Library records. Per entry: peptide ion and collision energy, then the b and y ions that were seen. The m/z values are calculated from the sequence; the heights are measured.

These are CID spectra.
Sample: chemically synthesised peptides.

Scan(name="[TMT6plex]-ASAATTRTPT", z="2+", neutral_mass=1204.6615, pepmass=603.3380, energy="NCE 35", Mz=[217.1183,301.2073,318.1660,388.2393,444.7587,459.2765,474.2671,495.2825,530.3136,543.8089,575.3148,631.3613,676.3624,732.4089,747.3995,818.4366,888.5101,905.4687,989.5577], ab=[16,19,5,16,100,19,7,53,30,47,12,21,7,12,19,16,9,40,5], annotation=["y2","b1","y3","b2","b7^2","b3","y4","b8^2","b4","b9^2","y5","b5","y6","b6","y7","y8","b7","y9","b8"])

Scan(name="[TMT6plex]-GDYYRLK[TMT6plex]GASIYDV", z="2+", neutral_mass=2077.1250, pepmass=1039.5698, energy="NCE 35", Mz=[402.2186,565.2819,675.9008,677.8978,706.4086,728.3453,741.9271,785.4431,838.9641,841.9852,884.4464,923.5168,981.0303,1676.9209], ab=[3,1,1,3,1,2,2,4,15,8,2,12,100,2], annotation=["b2","b3","y10^2","b7^2","b8^2","b4","b9^2","b10^2","y12^2","b11^2","b5","b12^2","b13^2","y12"])

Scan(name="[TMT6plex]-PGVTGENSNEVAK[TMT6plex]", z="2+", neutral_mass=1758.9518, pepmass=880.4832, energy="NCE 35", Mz=[376.2757,384.2444,447.3128,483.3128,546.3813,584.3605,641.3820,675.4238,770.4246,789.4668,876.4988,971.4995,990.5417,1085.5425,1119.5844,1176.6058,1214.5851,1277.6534,1313.6534,1376.7219,1384.6906,1433.7434], ab=[85,52,87,100,76,63,13,15,74,22,4,13,54,17,15,46,50,57,33,4,26,4], annotation=["y1","b2","y2","b3","y3","b4","b5","y4","b6","y5","y6","b8","y7","b9","y8","y9","b10","y10","b11","y11","b12","y12"])

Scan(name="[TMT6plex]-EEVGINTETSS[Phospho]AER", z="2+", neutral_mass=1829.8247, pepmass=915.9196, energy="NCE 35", Mz=[304.1616,359.2128,375.1987,430.1633,480.6871,488.2554,537.7086,542.1970,587.3238,594.2506,629.2291,644.3453,672.2956,730.2767,757.4293,859.3193,871.4723,960.3670,972.5200,1074.4099,1101.5625,1187.4940,1202.6102,1244.5155,1289.6422,1343.5839,1456.6406,1472.6265,1527.6777,1656.7203], ab=[2,16,20,9,2,35,4,11,29,5,24,14,12,27,40,80,100,10,15,8,23,28,18,16,3,12,28,15,4,29], annotation=["y2","b1","y3","y7^2","y8^2","b2","y9^2","y4","b3","y10^2","y5","b4","y12^2","y6","b5","y7","b6","y8","b7","y9","b8","y10","b9","y11","b10","y12","b11","y13","b12","b13"])

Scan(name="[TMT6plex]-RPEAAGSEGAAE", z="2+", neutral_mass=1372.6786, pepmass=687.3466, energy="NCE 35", Mz=[219.0975,290.1347,347.1561,386.2713,406.2348,449.7508,476.1987,483.3241,514.2722,542.7828,563.2308,578.3014,612.3667,613.8200,620.2522,754.4409,762.3264,811.4623,891.3690,898.4944,988.4218,1027.5370,1084.5585,1155.5956,1226.6327], ab=[4,4,12,14,5,7,2,3,31,30,4,100,8,75,7,5,3,1,1,4,4,8,2,7,5], annotation=["y2","y3","y4","b1","b6^2","b7^2","y5","b2","b8^2","b9^2","y6","b10^2","b3","b11^2","y7","b5","y9","b6","y10","b7","y11","b8","b9","b10","b11"])